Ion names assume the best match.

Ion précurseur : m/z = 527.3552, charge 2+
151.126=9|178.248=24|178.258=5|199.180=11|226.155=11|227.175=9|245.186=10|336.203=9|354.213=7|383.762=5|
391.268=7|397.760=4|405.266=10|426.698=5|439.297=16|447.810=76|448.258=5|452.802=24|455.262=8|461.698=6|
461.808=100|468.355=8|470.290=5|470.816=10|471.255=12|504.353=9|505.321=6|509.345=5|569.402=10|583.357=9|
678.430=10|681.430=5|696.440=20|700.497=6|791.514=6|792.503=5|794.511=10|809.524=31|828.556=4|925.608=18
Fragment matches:
y2 245.186
y6 700.497
y7 828.556
y8 925.608
b2 226.155
b3 354.213
b4 455.262
b5 583.357
b6 696.440
b7 809.524
b7^2+ 405.266
b8^2+ 461.808
y2-H2O 227.175
b3-H2O 336.203
b6-H2O 678.430
b7-H2O 791.514
b7-NH3 792.503
b8-H2O^2+ 452.802
int KLLI 468.355
int PQTKLL 681.430
Leading candidate: KPQTKLLIL
Conf.: 99%
Chemical formula: C50H92N12O12
Calculated monoisotopic mass: 1052.6958 Da
Precursor error: +0.1 ppm
Share of listed intensity explained: 56%
Cleavages seen: 8 of 8
Observed mass: 1052.696 Da
Order not shown by the fragments: none

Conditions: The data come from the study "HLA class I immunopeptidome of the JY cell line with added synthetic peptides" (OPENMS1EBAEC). The sample comes from Homo sapiens. Recorded for this sample: strain: JY cell line. The peptides under study were measured in the absence of a protease digestion step. Fragmentation technique: CID.